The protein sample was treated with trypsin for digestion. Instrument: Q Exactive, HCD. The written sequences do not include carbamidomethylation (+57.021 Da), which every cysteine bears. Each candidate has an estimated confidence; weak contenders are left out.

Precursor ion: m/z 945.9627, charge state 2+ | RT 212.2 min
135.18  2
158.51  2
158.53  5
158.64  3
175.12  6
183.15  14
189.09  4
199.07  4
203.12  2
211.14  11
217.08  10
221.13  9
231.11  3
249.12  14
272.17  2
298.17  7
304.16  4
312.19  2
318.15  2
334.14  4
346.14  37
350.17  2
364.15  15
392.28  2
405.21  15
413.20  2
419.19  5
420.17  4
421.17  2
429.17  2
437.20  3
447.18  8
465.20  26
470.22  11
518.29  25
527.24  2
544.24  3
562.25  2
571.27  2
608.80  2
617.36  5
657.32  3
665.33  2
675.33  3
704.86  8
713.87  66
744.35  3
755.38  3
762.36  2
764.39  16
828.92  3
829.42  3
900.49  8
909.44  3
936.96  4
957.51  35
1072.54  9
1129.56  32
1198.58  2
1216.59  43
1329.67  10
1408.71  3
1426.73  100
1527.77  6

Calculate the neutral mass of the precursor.
1889.911 Da. Working: subtract the proton mass 1.00728 from the m/z, then multiply by 2.

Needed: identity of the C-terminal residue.
R, that is, arginine.

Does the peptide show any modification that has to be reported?
None to report.

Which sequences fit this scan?
DTFTPLSGDGPWVLTER, probability 0.99

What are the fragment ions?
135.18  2 [n/a]
158.51  2 [n/a]
158.53  5 [n/a]
158.64  3 [n/a]
175.12  6 [y1]
183.15  14 [internal-PL-CO]
189.09  4 [a2]
199.07  4 [b2-H2O]
203.12  2 [n/a]
211.14  11 [internal-PL]
217.08  10 [b2]
221.13  9 [internal-TF-CO]
231.11  3 [internal-TF-H2O]
249.12  14 [internal-TF]
272.17  2 [n/a]
298.17  7 [internal-PLS]
304.16  4 [y2]
312.19  2 [internal-TPL]
318.15  2 [n/a]
334.14  4 [n/a]
346.14  37 [b3-H2O]
350.17  2 [internal-TFT]
364.15  15 [b3]
392.28  2 [n/a]
405.21  15 [y3]
413.20  2 [n/a]
419.19  5 [n/a]
420.17  4 [n/a]
421.17  2 [n/a]
429.17  2 [n/a]
437.20  3 [a4]
447.18  8 [b4-H2O]
465.20  26 [b4]
470.22  11 [internal-PLSGD]
518.29  25 [y4]
527.24  2 [internal-PLSGDG]
544.24  3 [b5-H2O]
562.25  2 [b5]
571.27  2 [n/a]
608.80  2 [y11++]
617.36  5 [y5]
657.32  3 [b6-H2O]
665.33  2 [n/a]
675.33  3 [b6]
704.86  8 [y13-H2O++]
713.87  66 [y13++]
744.35  3 [b7-H2O]
755.38  3 [y14-H2O++]
762.36  2 [b7]
764.39  16 [y14++]
828.92  3 [y15-H2O++]
829.42  3 [y15-NH3++]
900.49  8 [y7]
909.44  3 [n/a]
936.96  4 [parent-H2O++]
957.51  35 [y8]
1072.54  9 [y9]
1129.56  32 [y10]
1198.58  2 [y11-H2O]
1216.59  43 [y11]
1329.67  10 [y12]
1408.71  3 [y13-H2O]
1426.73  100 [y13]
1527.77  6 [y14]

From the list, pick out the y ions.
y1, y2, y3, y4, y5, y7, y8, y9, y10, y11, y12, y13 and y14.

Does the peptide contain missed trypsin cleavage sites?
None were missed.

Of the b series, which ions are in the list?
b2, b3, b4, b5, b6 and b7.